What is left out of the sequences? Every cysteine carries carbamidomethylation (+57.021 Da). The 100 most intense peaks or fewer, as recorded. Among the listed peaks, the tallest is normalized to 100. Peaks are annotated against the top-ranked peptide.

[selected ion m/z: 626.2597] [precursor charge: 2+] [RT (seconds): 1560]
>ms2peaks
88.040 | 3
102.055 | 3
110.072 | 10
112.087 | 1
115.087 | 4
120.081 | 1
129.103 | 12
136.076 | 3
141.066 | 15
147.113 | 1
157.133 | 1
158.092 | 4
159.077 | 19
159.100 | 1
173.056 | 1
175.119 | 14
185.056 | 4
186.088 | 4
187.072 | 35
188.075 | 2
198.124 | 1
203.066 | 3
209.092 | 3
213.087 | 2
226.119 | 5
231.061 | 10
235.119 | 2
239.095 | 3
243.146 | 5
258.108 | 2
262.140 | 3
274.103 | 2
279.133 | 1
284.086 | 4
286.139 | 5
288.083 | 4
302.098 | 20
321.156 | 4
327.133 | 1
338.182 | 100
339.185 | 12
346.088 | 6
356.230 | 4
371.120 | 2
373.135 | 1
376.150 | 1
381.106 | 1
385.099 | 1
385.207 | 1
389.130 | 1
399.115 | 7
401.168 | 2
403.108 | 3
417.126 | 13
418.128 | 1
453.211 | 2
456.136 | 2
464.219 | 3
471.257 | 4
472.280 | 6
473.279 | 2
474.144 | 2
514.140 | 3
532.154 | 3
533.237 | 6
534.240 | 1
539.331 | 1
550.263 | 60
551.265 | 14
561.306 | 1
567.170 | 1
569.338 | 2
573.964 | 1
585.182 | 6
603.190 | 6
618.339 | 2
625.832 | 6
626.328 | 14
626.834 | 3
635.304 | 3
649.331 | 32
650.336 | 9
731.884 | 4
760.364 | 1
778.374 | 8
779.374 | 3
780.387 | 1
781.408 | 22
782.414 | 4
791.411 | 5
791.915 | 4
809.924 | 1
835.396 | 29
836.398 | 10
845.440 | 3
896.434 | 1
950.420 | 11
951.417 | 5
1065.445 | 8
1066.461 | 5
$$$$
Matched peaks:
  338.18 y2
  550.26 y4
  187.07 b2
  649.33 y5
  835.40 y7
  302.10 b3
  159.08 a2
  175.12 y1
  551.27 y4 iso1
  417.13 b4
  339.19 y2 iso1
  950.42 y8
  836.40 y7 iso1
  231.06 DD internal
  650.34 y5 iso1
  778.37 y6
  1065.45 y9
  399.12 b4-H2O
  346.09 DDD internal
  603.19 b6
  585.18 b6-H2O
  286.14 GEV internal
  951.42 y8 iso1
  288.08 DDG internal
  284.09 b3-H2O
  321.16 y2-NH3
  158.09 y1-NH3
  779.37 y6 iso1
  203.07 DD-CO internal
  136.08 imm(Y)
  403.11 DDDG internal
  102.06 imm(E)
  88.04 imm(D)
  456.14 b5-H2O
  474.14 b5
  274.10 a3
  401.17 DGEV internal
  213.09 PD internal
  453.21 y3
  188.08 b2 iso1
  418.13 b4 iso1
  173.06 DG internal
  112.09 imm(R-NH3)
  376.15 PDY internal
  760.36 y6-H2O
  389.13 a4
Assignment: ADDDGEVPDYR
Confidence: 0.99
Mods: none; Elemental formula: C51H74N14O23; Calculated monoisotopic mass: 1250.5051 Da; Cleavages seen: 9 of 10

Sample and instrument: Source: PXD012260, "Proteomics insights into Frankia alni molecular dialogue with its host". This sample is of Frankia alni ACN14a origin. The sample: strain: ACN14a. The protease used was trypsin. Mass spectrometer: Q Exactive.